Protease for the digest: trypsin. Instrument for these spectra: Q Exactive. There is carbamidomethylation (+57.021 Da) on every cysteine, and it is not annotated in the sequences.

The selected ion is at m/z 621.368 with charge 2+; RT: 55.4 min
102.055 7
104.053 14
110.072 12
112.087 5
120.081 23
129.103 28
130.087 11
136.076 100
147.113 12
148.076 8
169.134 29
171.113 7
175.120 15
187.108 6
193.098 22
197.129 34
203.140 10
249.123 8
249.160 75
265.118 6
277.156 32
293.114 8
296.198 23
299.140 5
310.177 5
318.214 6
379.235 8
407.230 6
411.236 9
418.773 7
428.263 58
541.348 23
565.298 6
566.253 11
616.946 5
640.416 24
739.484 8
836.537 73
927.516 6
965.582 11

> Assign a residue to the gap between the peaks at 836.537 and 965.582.
The difference is 129.045, which corresponds to glutamate (E), residue mass 129.043.

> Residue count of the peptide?
Peptide length = 11 residues.

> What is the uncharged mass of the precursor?
1240.721 Da, i.e. (m/z − 1.00728) × 2.

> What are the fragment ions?
175.120 y1 | 428.263 y4 | 541.348 y5 | 640.416 y6 | 739.484 y7 | 836.537 y8 | 418.773 y8^2+ | 965.582 y9 | 277.156 b2 | 411.236 y4-17 | 249.160 a2 | 169.134 int. PV-28 | 197.129 int. PV | 265.118 int. YE-28 | 293.114 int. YE | 296.198 int. PVV | 102.055 immonium E | 112.087 immonium R-17 | 136.076 immonium Y

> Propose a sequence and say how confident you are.
LYEPVVIPVGR (confidence 0.99)

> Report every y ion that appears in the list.
y1, y4, y5, y6, y7, y8 and y9.

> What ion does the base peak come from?
The peak at m/z 136.076 is the ion immonium Y, which here means the immonium ion of tyrosine.

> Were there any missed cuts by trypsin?
No site was missed.

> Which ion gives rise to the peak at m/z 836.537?
m/z 836.537 represents y8, namely the last 8 residues (PVVIPVGR), charge 1+.